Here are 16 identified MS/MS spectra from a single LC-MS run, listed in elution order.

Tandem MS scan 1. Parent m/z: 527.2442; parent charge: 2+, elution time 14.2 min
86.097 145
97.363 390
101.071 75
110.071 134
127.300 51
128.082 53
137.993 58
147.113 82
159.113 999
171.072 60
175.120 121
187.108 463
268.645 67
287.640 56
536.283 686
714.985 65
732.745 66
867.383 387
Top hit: SVESDPTYR [probable]
Fragment assignments:
ion	m/z
a2	159.11
y1	175.12
b2	187.11
y4 2+	268.65
y4	536.28
y7	867.38

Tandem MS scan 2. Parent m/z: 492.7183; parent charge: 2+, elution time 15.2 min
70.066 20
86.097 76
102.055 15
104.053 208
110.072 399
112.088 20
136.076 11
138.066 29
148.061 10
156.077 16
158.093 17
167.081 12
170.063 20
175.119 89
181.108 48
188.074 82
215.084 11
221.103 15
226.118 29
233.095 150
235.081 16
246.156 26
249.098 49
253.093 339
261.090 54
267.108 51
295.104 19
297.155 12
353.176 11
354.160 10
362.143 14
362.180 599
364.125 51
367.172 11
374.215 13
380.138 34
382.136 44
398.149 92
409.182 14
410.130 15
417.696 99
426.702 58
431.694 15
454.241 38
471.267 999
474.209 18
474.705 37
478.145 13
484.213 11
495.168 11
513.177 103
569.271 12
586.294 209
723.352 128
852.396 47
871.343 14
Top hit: LDAEHGVDE [probable]
Fragment assignments:
ion	m/z
imm L/I	86.10
imm E	102.06
imm H	110.07
y1	148.06
prec-NH3 2+	484.21
y8	871.34

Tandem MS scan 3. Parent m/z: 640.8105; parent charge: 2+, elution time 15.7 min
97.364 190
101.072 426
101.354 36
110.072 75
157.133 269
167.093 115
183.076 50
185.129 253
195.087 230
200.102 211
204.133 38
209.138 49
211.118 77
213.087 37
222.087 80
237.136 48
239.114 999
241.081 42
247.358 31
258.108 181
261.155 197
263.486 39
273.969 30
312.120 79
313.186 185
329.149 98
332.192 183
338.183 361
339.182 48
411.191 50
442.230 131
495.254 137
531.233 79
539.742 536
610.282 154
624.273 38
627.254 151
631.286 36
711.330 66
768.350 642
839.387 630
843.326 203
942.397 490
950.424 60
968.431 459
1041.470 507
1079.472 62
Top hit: LAQEAGTDYAGGK [confident]
Fragment assignments:
ion	m/z
imm Q	101.07
a2	157.13
b2	185.13
int(AQ)	200.10
y2	204.13
int(QE)	258.11
y3	261.16
b3	313.19
y4	332.19
y9-H2O 2+	411.19
b4	442.23
y5	495.25
y11-H2O 2+	539.74
y6	610.28
y7	711.33
y8	768.35
y9	839.39
y10-H2O	950.42
y10	968.43

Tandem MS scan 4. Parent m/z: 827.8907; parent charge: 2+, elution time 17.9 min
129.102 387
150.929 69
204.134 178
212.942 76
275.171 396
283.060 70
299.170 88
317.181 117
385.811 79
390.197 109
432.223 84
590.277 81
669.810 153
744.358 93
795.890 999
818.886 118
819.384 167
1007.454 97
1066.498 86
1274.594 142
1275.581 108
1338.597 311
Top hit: KSTPYAAQM(ox)AAEDAGK [probable]
Fragment assignments:
ion	m/z
y1-H2O	129.10
y2	204.13
y3	275.17
b3-H2O	299.17
b3	317.18
y4	390.20
y6	590.28
prec-CH4SO 2+	795.89
prec-H2O 2+	818.89
prec-NH3 2+	819.38
y13-CH4SO	1274.59
y13	1338.60

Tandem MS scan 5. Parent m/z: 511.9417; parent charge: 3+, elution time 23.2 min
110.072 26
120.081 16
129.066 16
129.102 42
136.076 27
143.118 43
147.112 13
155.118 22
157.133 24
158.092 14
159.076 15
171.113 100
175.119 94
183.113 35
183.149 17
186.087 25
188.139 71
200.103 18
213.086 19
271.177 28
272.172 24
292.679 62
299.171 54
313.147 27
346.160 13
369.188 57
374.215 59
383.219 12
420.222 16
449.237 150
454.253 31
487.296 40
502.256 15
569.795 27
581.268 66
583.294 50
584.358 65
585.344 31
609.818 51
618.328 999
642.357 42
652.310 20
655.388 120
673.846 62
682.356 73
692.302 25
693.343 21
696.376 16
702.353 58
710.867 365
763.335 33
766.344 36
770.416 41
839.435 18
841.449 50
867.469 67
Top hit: LGQPDRPDAPIAQR [confident]
Fragment assignments:
ion	m/z
a2	143.12
y1-NH3	158.09
b2	171.11
y1	175.12
int(GQ)	186.09
int(AQ)	200.10
int(PD)	213.09
a3	271.18
y5 2+	292.68
b3	299.17
int(PDR)	369.19
y3	374.22
y4	487.30
int(PDRPD)	581.27
y11-NH3 2+	609.82
y11 2+	618.33
y6	655.39
y12-NH3 2+	673.85
y12 2+	682.36
y13-NH3 2+	702.35
y13 2+	710.87
y7	770.42
y8	867.47

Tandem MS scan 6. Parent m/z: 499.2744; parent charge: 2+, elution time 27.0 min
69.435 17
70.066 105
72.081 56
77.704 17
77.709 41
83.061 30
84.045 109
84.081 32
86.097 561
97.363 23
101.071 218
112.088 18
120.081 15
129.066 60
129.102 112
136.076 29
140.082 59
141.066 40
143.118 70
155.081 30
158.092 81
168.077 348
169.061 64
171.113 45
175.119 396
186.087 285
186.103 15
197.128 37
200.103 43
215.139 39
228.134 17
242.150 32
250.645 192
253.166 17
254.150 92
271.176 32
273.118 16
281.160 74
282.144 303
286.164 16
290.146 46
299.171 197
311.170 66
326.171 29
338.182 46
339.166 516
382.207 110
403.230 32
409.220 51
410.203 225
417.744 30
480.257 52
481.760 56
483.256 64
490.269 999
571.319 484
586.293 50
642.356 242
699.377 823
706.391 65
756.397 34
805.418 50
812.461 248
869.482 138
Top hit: QGLGAAPIDR [confident]
Fragment assignments:
ion	m/z
imm P	70.07
imm Q-NH3	84.05
imm L/I	86.10
a1	101.07
imm R-NH3	112.09
int(GA)	129.07
int(GL-CO)	143.12
a2	158.09
b2-H2O	168.08
b2-NH3	169.06
int(GL)	171.11
y1	175.12
b2	186.09
int(GAA)	200.10
int(GLG)	228.13
int(LGA)	242.15
a3	271.18
y2-NH3	273.12
b3-H2O	281.16
b3-NH3	282.14
y5 2+	286.16
y2	290.15
b3	299.17
int(PID)	326.17
b4-H2O	338.18
b4-NH3	339.17
y3	403.23
b5-H2O	409.22
b5-NH3	410.20
b6-H2O	480.26
y4-NH3	483.26
prec-H2O 2+	490.27
y5	571.32
y6	642.36
y7	699.38
b9-H2O	805.42
y8	812.46
y9	869.48

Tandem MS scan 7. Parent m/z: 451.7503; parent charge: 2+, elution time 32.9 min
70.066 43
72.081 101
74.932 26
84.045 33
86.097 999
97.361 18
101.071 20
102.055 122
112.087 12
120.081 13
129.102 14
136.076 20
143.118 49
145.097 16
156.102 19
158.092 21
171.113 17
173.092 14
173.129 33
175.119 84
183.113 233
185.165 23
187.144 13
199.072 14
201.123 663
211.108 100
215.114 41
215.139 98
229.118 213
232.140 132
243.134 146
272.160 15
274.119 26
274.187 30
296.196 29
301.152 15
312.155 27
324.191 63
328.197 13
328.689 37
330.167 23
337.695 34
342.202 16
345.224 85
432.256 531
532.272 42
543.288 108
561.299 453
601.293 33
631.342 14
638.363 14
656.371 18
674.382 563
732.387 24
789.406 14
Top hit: EVLESLGR [confident]
Fragment assignments:
ion	m/z
imm V	72.08
imm E-H2O	84.05
imm L/I	86.10
a1	102.06
imm R-NH3	112.09
int(LG-CO)	143.12
y1-NH3	158.09
int(LG)	171.11
y1	175.12
a2	201.12
b2-H2O	211.11
y2-NH3	215.11
int(LE-CO)	215.14
b2	229.12
y2	232.14
int(LE)	243.13
int(LES-H2O)	312.16
b3-H2O	324.19
y3-NH3	328.20
y6-H2O 2+	328.69
int(LES)	330.17
y6 2+	337.70
b3	342.20
y3	345.22
y4	432.26
y5-H2O	543.29
y5	561.30
y6-H2O	656.37
y6	674.38

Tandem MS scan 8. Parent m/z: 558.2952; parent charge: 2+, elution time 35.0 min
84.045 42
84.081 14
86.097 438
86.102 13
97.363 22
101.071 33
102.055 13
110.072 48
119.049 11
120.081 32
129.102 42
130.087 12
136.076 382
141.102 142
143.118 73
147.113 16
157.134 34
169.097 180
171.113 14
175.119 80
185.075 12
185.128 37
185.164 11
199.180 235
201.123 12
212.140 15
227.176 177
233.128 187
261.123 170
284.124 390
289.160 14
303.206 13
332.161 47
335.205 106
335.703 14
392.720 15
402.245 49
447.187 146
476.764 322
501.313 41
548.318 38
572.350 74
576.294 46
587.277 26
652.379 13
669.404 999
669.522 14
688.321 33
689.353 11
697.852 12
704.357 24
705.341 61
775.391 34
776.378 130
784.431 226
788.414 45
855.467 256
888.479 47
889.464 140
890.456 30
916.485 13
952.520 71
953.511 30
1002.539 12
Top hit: YPADPAVLNR [confident]
Fragment assignments:
ion	m/z
imm L/I	86.10
imm Y	136.08
int(PA-CO)	141.10
int(AV-CO)	143.12
int(PA)	169.10
int(AV)	171.11
y1	175.12
a2	233.13
b2	261.12
int(PAD)	284.12
y2	289.16
b3	332.16
y6 2+	335.21
y7 2+	392.72
y3	402.25
b4	447.19
y9 2+	476.76
y4	501.31
y5	572.35
y6-NH3	652.38
y6	669.40
y7	784.43
y8	855.47
y9	952.52

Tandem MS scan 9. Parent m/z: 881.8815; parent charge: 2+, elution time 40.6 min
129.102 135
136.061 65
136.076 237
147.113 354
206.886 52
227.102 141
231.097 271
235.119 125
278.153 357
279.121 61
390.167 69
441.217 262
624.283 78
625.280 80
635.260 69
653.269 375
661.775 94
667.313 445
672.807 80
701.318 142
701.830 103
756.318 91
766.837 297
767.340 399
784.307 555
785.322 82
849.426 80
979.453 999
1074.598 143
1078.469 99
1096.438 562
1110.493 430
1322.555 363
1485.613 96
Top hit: TEMGPHMPTNPEYMK [confident]
Fragment assignments:
ion	m/z
y1-H2O	129.10
imm Y	136.08
y1	147.11
int(PE)	227.10
b2	231.10
int(PH)	235.12
y2	278.15
int(PEY)	390.17
y3	441.22
y10 2+	624.28
a6	625.28
b6-H2O	635.26
b6	653.27
b12 2+	661.78
y5	667.31
y11 2+	672.81
y12 2+	701.32
a7	756.32
y13 2+	766.84
y13 2+ isotope	767.34
b7	784.31
y8	979.45
y9	1110.49
b12	1322.56
b13	1485.61

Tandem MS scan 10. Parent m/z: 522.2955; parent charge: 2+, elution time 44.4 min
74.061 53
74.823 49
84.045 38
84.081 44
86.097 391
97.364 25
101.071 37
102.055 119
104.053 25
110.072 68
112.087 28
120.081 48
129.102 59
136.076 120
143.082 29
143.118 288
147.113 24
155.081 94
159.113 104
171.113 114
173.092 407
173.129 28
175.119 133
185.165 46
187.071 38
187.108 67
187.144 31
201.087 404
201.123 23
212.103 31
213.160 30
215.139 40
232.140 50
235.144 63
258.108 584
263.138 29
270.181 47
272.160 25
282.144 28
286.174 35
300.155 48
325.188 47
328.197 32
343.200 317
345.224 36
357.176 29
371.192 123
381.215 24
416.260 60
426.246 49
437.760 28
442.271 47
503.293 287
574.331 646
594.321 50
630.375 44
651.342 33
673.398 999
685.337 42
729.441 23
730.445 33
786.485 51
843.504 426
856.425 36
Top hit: AEGIVASALGR [confident]
Fragment assignments:
ion	m/z
imm E-H2O	84.05
imm L/I	86.10
imm E	102.06
imm R-NH3	112.09
int(GI-CO)	143.12
int(GI)	171.11
a2	173.09
y1	175.12
int(IV-CO)	185.17
int(EG)	187.07
b2	201.09
int(IV)	213.16
y2	232.14
b3	258.11
int(GIV)	270.18
int(SAL)	272.16
int(EGI-H2O)	282.14
int(EGI)	300.16
y3-NH3	328.20
a4	343.20
y3	345.22
b4	371.19
y4	416.26
y5	503.29
y6	574.33
y7	673.40
y8	786.49
y9	843.50

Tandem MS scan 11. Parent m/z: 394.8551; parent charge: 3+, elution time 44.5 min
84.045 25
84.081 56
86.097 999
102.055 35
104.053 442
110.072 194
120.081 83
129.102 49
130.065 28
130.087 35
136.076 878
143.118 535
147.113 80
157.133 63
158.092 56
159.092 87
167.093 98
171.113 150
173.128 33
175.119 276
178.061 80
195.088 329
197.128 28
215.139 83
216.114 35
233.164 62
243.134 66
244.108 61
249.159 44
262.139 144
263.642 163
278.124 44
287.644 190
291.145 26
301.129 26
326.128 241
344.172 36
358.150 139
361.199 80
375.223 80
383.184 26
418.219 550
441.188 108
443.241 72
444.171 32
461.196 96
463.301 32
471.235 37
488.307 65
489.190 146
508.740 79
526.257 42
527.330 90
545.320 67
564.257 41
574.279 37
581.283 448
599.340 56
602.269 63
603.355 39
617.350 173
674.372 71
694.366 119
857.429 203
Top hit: MGHYIYGWR [confident]
Fragment assignments:
ion	m/z
imm L/I	86.10
imm M	104.05
imm H	110.07
imm Y	136.08
y1-NH3	158.09
imm W	159.09
int(GH-CO)	167.09
y1	175.12
int(GH)	195.09
int(GW-CO)	216.11
int(GW)	244.11
y4 2+	291.15
int(HY)	301.13
b3	326.13
y2-NH3	344.17
int(GHY)	358.15
y2	361.20
y3	418.22
a4	461.20
int(GHYI)	471.24
b4	489.19
y8 2+	526.26
y4-NH3	564.26
a5	574.28
y4	581.28
b5	602.27
y5	694.37
y6	857.43

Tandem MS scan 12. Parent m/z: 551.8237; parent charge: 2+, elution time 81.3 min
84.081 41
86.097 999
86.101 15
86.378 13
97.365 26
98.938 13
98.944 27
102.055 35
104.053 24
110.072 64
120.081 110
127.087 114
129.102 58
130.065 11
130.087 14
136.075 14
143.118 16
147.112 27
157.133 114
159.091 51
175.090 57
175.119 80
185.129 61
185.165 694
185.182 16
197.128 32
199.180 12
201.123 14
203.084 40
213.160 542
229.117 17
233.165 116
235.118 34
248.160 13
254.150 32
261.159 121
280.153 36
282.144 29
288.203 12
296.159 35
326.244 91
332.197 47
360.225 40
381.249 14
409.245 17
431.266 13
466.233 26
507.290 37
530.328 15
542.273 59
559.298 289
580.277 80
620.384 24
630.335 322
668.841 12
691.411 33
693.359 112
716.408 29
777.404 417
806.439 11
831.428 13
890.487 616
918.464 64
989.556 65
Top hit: IVLFAPTWR [confident]
Fragment assignments:
ion	m/z
imm L/I	86.10
imm F	120.08
imm W	159.09
y1	175.12
a2	185.17
b2	213.16
int(LF-CO)	233.17
int(LF)	261.16
y4 2+	280.15
b3	326.24
int(LFA)	332.20
int(VLF)	360.23
int(VLFA)	431.27
y4-NH3	542.27
y4	559.30
y5	630.34
y6	777.40
y7	890.49
y8	989.56

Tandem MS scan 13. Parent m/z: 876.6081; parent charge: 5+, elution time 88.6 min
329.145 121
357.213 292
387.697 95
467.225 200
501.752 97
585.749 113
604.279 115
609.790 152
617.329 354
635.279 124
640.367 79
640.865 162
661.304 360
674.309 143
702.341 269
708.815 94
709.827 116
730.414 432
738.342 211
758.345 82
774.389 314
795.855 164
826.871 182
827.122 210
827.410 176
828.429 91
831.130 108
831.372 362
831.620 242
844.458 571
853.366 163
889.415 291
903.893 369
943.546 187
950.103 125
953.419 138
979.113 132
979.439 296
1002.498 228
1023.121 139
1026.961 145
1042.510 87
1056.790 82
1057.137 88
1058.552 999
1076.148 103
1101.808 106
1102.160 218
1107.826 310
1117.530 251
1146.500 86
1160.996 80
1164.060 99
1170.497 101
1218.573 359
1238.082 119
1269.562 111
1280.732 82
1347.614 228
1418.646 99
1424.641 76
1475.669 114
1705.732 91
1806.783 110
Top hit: KLDPYLNVDPGTMSPFEHGEVFVTDDGAETDLDLGHYER [confident]
Fragment assignments:
ion	m/z
int(NVD)	329.15
b3	357.21
y6 2+	387.70
y3	467.23
y8 2+	501.75
y4	604.28
y10 2+	609.79
b5	617.33
y5	661.30
y11 2+	674.31
int(PYLNVD)	702.34
y12 2+	709.83
b6	730.41
y13 2+	738.34
y6	774.39
y14 2+	795.86
b7	844.46
y15 2+	853.37
y7	889.42
y16 2+	903.89
y25 3+	950.10
y17 2+	953.42
y26 3+	979.11
y26 3+ isotope	979.44
y8	1002.50
y18 2+	1026.96
b9	1058.55
y30 3+	1107.83
y9	1117.53
b21 2+	1164.06
y10	1218.57
y11	1347.61
y12	1418.65
y25 2+	1424.64
y13	1475.67
y15	1705.73
y16	1806.78

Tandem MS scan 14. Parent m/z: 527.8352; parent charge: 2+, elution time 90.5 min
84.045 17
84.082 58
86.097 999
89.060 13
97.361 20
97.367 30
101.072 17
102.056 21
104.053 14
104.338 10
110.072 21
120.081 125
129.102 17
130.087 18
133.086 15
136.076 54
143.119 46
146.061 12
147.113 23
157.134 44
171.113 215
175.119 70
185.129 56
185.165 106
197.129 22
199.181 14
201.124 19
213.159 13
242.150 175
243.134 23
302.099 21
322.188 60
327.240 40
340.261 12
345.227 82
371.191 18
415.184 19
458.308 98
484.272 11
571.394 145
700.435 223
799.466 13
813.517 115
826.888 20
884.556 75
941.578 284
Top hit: IGALELLGLR [confident]
Fragment assignments:
ion	m/z
imm E-H2O	84.05
imm L/I	86.10
imm E	102.06
a2	143.12
int(AL-CO)	157.13
b2	171.11
y1	175.12
int(AL)	185.13
b3	242.15
int(LE)	243.13
y3	345.23
int(GALE)	371.19
y4	458.31
b5	484.27
y5	571.39
y6	700.44
y7	813.52
y8	884.56
y9	941.58

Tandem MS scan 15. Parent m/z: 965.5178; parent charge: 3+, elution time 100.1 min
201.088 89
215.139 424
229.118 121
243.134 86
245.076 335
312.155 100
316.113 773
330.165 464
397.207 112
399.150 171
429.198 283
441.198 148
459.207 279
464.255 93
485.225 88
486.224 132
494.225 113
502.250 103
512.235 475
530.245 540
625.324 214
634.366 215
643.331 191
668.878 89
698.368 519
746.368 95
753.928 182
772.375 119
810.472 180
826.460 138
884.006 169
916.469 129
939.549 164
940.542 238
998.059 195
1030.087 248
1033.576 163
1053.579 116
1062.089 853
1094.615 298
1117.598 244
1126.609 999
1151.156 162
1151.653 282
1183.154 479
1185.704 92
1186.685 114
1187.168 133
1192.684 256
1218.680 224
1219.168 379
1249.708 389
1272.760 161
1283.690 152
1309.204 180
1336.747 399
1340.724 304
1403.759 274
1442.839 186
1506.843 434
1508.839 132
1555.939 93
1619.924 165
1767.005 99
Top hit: TLDEAIEGADLFLGLSGPGVLKPHM(ox)VAK [confident]
Fragment assignments:
ion	m/z
int(EA)	201.09
b2	215.14
int(LD)	229.12
int(IE)	243.13
int(DE)	245.08
b3-H2O	312.16
int(DEA)	316.11
b3	330.17
int(LDEA)	429.20
b4-H2O	441.20
b4	459.21
y4	464.26
a5	502.25
b5-H2O	512.24
b5	530.25
b6-H2O	625.32
y6-CH4SO	634.37
b6	643.33
y13 2+	668.88
y6	698.37
y15 2+	753.93
b7	772.38
y16 2+	810.47
y7	826.46
y17 2+	884.01
y8	939.55
y18 2+	940.54
y19 2+	998.06
y21-CH4SO 2+	1030.09
y20 2+	1033.58
y21-NH3 2+	1053.58
y21 2+	1062.09
y22-CH4SO 2+	1094.62
y22-H2O 2+	1117.60
y22 2+	1126.61
y23-CH4SO 2+	1151.16
y23-CH4SO 2+ isotope	1151.65
y23 2+	1183.15
y12-CH4SO	1185.70
y11	1192.68
y24 2+	1218.68
y12	1249.71
y13	1336.75
y26 2+	1340.72
y15	1506.84
y16-CH4SO	1555.94
y16	1619.92
y17	1767.01

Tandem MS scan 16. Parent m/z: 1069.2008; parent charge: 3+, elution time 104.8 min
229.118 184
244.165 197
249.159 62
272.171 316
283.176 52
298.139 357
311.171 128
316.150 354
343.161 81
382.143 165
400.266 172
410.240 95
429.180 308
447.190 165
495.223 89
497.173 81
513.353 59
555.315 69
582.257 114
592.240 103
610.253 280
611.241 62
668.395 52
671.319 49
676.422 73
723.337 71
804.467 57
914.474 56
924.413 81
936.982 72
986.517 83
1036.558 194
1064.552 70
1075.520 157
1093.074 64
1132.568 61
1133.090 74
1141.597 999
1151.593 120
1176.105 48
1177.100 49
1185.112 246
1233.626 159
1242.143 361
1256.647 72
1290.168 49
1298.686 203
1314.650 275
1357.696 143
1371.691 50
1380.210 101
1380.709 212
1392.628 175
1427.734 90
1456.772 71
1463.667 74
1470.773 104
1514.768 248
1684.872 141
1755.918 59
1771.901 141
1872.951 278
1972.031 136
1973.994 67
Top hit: DISMYINSPGGVVTSGLSIYDTMQYIKPR [confident]
Fragment assignments:
ion	m/z
b2	229.12
y2	272.17
b3-H2O	298.14
int(PGGV)	311.17
b3	316.15
int(SMY)	382.14
y3	400.27
int(PGGVV)	410.24
b4-H2O	429.18
b4	447.19
int(ISMY)	495.22
y4	513.35
a5	582.26
b5-H2O	592.24
b5	610.25
y5	676.42
b6	723.34
y6	804.47
b8	924.41
y16 2+	936.98
y17 2+	986.52
y8	1036.56
y19 2+	1064.55
y20 2+	1093.07
y21-NH3 2+	1133.09
y21 2+	1141.60
y9	1151.59
y22-H2O 2+	1176.11
y22 2+	1185.11
y23-NH3 2+	1233.63
y23 2+	1242.14
y24-NH3 2+	1290.17
y24 2+	1298.69
y10	1314.65
y25-NH3 2+	1371.69
y25 2+	1380.21
y25 2+ isotope	1380.71
y11	1427.73
y12	1514.77
y14	1684.87
y15	1771.90
y16	1872.95
y17	1972.03

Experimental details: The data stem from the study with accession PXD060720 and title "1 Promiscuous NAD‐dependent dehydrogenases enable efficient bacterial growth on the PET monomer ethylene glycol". Sample organism: Paracoccus denitrificans SD1. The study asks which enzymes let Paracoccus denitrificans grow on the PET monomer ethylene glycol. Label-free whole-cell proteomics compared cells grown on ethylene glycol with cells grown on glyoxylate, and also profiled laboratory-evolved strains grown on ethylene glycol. The sample: material: cells. Protease: trypsin. Spectra from Orbitrap Exploris 480, fragmentation method HCD.